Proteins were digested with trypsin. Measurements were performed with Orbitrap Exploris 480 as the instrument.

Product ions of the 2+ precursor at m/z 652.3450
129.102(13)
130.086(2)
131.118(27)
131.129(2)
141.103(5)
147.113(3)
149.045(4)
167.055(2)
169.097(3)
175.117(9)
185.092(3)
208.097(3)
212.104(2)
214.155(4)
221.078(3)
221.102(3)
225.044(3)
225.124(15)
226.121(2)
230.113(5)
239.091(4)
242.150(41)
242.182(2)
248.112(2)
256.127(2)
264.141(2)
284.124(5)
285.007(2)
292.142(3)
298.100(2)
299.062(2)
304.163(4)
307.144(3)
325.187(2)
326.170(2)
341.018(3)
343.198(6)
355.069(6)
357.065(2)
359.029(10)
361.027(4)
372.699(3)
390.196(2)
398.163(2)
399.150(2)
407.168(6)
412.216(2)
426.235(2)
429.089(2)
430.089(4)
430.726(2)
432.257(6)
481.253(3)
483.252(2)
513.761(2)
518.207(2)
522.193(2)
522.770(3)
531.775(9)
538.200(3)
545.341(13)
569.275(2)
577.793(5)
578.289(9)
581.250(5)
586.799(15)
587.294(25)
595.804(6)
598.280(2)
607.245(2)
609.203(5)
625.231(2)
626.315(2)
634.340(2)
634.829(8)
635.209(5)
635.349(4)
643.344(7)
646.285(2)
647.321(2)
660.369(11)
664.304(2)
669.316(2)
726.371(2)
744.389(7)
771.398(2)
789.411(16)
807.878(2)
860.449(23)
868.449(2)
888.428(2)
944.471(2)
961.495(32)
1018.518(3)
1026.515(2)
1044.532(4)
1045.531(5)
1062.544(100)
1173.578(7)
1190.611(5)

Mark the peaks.
175.117 y1, 304.163 y2, 432.257 y3, 545.341 y4, 660.369 y5, 789.411 y6, 860.449 y7, 430.726 y7++, 961.495 y8, 481.253 y8++, 1062.544 y9, 531.775 y9++, 1190.611 y10, 595.804 y10++, 242.150 b2, 343.198 b3, 771.398 y6-H2O, 944.471 y8-NH3, 1044.532 y9-H2O, 522.770 y9-H2O++, 1173.578 y10-NH3, 586.799 y10-H2O++, 587.294 y10-NH3++, 225.124 b2-NH3, 325.187 b3-H2O, 326.170 b3-NH3, 426.235 b4-H2O, 626.315 b6-H2O, 214.155 a2, 643.344 prec-H2O++, 212.104 int. QT-H2O, 230.113 int. QT, 1045.531 y9-H2O M+1

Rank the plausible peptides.
1) IQTTAEDIKER, probability 99%

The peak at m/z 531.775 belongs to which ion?
m/z 531.775 = y9++; the last 9 residues (TTAEDIKER), charge 2+.